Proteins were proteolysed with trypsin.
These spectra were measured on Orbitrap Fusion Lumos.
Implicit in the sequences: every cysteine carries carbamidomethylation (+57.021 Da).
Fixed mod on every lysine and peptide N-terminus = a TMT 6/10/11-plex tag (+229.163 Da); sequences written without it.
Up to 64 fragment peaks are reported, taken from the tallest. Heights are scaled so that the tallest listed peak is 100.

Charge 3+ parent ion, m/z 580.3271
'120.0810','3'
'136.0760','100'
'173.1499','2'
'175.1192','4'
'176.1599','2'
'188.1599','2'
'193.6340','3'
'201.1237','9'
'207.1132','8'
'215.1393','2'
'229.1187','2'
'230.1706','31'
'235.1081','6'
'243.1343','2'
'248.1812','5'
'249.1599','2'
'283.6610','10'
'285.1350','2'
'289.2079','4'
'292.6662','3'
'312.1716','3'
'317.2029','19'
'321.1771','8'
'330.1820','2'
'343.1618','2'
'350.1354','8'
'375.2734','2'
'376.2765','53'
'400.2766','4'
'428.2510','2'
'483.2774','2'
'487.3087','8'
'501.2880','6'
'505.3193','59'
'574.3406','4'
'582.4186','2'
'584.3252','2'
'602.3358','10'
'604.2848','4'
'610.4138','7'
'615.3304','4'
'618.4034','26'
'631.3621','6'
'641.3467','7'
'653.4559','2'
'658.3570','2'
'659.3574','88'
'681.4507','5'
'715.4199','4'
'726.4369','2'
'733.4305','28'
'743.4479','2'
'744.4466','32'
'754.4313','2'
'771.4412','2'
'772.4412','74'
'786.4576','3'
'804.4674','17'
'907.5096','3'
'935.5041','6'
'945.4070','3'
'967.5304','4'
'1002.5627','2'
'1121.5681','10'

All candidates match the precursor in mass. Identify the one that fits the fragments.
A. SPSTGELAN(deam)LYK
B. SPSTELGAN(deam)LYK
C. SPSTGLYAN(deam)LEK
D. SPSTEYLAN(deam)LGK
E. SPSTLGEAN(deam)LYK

SPSTGLYAN(deam)LEK, listed as C.

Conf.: near certain
Assignments:
136.0760 → imm(Y)
201.1237 → int(N(deam)L-CO)
207.1132 → int(YA-CO)
215.1393 → int(LE-CO)
229.1187 → int(N(deam)L)
230.1706 → intact tag
235.1081 → int(YA)
243.1343 → int(LE)
289.2079 → a1
317.2029 → b1
343.1618 → int(PSTG)
350.1354 → int(YAN(deam))
376.2765 → y1
483.2774 → b3-H2O
487.3087 → y2-H2O
501.2880 → b3
505.3193 → y2
574.3406 → a4
584.3252 → b4-H2O
602.3358 → b4
618.4034 → y3
631.3621 → a5
641.3467 → b5-H2O
659.3574 → b5
715.4199 → y4-H2O
733.4305 → y4
744.4466 → a6
754.4313 → b6-H2O
772.4412 → b6
786.4576 → y5-H2O
804.4674 → y5
907.5096 → a7
935.5041 → b7
967.5304 → y6
1121.5681 → b9